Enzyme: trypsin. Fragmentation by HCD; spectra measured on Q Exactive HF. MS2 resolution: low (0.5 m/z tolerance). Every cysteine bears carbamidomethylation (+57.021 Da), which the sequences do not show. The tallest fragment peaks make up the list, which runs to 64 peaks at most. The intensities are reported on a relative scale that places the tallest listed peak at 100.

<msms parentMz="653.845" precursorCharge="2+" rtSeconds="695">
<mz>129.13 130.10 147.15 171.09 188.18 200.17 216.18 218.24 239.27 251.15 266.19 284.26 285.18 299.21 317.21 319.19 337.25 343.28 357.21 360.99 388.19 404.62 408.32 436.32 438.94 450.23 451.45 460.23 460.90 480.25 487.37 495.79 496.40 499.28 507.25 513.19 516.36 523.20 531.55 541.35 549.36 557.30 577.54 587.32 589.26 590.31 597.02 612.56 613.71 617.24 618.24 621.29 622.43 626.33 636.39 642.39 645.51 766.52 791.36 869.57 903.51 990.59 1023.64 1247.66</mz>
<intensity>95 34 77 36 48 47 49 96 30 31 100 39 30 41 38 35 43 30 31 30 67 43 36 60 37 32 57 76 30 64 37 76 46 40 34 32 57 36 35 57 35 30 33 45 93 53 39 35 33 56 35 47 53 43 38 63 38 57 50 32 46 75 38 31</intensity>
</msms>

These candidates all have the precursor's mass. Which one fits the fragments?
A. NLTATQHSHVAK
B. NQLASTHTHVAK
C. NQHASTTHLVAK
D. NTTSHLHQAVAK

D fits best. b and y ions with a match: 8 for A, 6 for B, 8 for C and 15 for D.

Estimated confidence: 99%
Labelled peaks:
ion	m/z
y1-18	129.13
y1	147.15
a2	188.18
y2-18	200.17
b2	216.18
y2	218.24
b3-18 or y3-18	299.21
b3 or y3	317.21
y4	388.19
y9^2+ or b9^2+	495.79
y5	516.36
b5	541.35
y11^2+	597.02
b6-18 or y6-17	636.39
y7	766.52
b7	791.36
y8	903.51
y9	990.59